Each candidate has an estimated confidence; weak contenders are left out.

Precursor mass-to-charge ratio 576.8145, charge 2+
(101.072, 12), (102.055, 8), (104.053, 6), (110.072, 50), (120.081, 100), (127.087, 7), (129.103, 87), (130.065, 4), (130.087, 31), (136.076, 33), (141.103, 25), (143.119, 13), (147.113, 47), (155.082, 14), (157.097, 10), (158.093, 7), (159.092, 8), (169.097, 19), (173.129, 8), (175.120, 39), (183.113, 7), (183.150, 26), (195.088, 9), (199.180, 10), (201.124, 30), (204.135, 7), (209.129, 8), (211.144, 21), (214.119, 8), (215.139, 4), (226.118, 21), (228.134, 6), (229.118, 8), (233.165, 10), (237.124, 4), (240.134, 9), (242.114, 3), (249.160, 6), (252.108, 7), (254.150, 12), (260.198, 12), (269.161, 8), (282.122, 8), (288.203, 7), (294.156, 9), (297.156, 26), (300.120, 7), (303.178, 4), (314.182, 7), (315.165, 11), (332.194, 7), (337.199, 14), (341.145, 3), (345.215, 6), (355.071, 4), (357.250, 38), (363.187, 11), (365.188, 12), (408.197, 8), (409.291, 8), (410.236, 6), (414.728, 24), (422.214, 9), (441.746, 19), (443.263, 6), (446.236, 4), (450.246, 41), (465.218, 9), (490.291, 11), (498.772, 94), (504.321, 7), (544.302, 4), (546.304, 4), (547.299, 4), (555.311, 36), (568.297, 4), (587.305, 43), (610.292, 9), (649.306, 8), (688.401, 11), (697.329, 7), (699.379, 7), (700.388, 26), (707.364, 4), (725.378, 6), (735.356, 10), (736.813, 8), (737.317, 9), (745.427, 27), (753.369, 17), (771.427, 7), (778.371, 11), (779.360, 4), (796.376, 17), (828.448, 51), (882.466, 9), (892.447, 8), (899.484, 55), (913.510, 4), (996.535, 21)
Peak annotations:
m/z 175.12: y1
m/z 303.18: y2
m/z 450.25: y3
m/z 587.31: y4
m/z 700.39: y5
m/z 771.43: y6
m/z 828.45: y7
m/z 414.73: y7++
m/z 899.48: y8
m/z 996.54: y9
m/z 498.77: y9++
m/z 157.10: b1
m/z 254.15: b2
m/z 158.09: y1-NH3
m/z 882.47: y8-NH3
m/z 129.10: a1
m/z 141.10: int PA-CO
m/z 169.10: int PA
m/z 226.12: int PAG
m/z 297.16: int PAGA
m/z 547.30: int PAGAIH
m/z 101.07: Q immonium
m/z 110.07: H immonium
m/z 120.08: F immonium
Peptide call: [Carbamyl]-LPAGAIHFQR - 90%
Calculated monoisotopic mass: 1151.6200 Da
Precursor mass error: -4.8 ppm
Share of listed intensity explained: 49%
Cleavages seen: 9 of 9
Organism: Homo sapiens
Residues whose order the peaks leave open: none

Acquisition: Taxonomy: Homo sapiens. Conditions of this sample: material: liver tissue; method: LC-MS/MS, Q Exactive HF. Digestion was done with trypsin. Frag. method: HCD.